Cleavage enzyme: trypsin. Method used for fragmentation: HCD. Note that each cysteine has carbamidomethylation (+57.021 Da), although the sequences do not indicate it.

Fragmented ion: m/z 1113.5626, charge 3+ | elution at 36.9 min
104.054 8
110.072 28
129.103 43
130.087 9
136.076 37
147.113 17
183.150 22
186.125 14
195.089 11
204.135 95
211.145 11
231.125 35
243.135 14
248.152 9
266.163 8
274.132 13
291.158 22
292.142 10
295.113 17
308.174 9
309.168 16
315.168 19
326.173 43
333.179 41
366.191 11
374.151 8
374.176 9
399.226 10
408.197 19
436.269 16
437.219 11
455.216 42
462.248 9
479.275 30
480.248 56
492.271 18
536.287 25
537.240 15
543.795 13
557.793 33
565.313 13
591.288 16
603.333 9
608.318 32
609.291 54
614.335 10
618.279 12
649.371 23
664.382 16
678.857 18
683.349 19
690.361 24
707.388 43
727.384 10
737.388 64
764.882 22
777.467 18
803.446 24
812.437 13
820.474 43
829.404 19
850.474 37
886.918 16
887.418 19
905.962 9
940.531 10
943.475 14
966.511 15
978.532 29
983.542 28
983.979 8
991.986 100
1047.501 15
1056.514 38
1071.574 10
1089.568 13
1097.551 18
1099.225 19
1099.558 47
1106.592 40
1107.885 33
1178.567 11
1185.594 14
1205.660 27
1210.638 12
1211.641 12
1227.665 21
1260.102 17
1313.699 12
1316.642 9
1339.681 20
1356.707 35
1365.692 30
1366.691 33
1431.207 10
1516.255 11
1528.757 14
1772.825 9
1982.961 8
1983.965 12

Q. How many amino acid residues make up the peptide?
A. 27 residues.

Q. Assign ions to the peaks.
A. y1 +K = 147.113; y2 +G = 204.135; y3 +E = 333.179; y4 +F = 480.248; y5 +E = 609.291; y6 +K = 737.388; y7 +L = 850.474; y8 +Q = 978.532; y9 +Q = 1106.592; y10 +V = 1205.660; y10 2+ = 603.333; y11 +C = 1365.692; y11 2+ = 683.349; y12 +Y = 1528.757; y12 2+ = 764.882; y13 2+ +E = 829.404; y14 +D = 1772.825; y14 2+ = 886.918; y16 +PI = 1982.961; y16 2+ = 991.986; y17 2+ +E = 1056.514; y19 2+ +MI = 1178.567; y20 2+ +Y = 1260.102; y21 2+ +I = 1316.642; b2 +(+43.01)-KH = 309.168; b3 +G = 366.191; b4 +L = 479.275; b5 +E = 608.318; b6 +V = 707.388; b7 +I = 820.474; b8 +Y = 983.542; b8 2+ = 492.271; b9 2+ +M = 557.793; b10 +I = 1227.665; b10 2+ = 614.335; b11 +E = 1356.707; b11 2+ = 678.857; b12 2+ +P = 727.384; b15 2+ +IDE = 905.962; y1-H2O = 129.103; y1-NH3 = 130.087; y2-H2O = 186.125; y3-H2O = 315.168; y9-NH3 = 1089.568; y17-H2O 2+ = 1047.501; b2-H2O = 291.158; b2-NH3 = 292.142; b4-NH3 = 462.248; b5-NH3 = 591.288; b6-NH3 = 690.361; b7-NH3 = 803.446; b8-NH3 = 966.511; b9-NH3 = 1097.551; b10-NH3 = 1210.638; b11-NH3 = 1339.681; p-NH3 3+ = 1107.885; internal-PI-CO = 183.150; internal-HG = 195.089; internal-PI = 211.145; internal-LE = 243.135; internal-YM = 295.113; internal-HGL = 308.174; internal-PID = 326.173; internal-MIE = 374.176; internal-GLEV = 399.226; internal-IYM = 408.197; internal-HGLE = 437.219; internal-EPID = 455.216; internal-YMIE = 537.240; internal-PIDEY = 618.279; immonium M = 104.054; immonium H = 110.072; immonium Y = 136.076; y14 2+ isotope = 887.418; b10-NH3 isotope = 1211.641; y11 isotope = 1366.691; y16 isotope = 1983.965

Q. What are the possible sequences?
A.
1) (+43.01)-KHGLEVIYMIEPIDEYCVQQLKEFEGK [99%]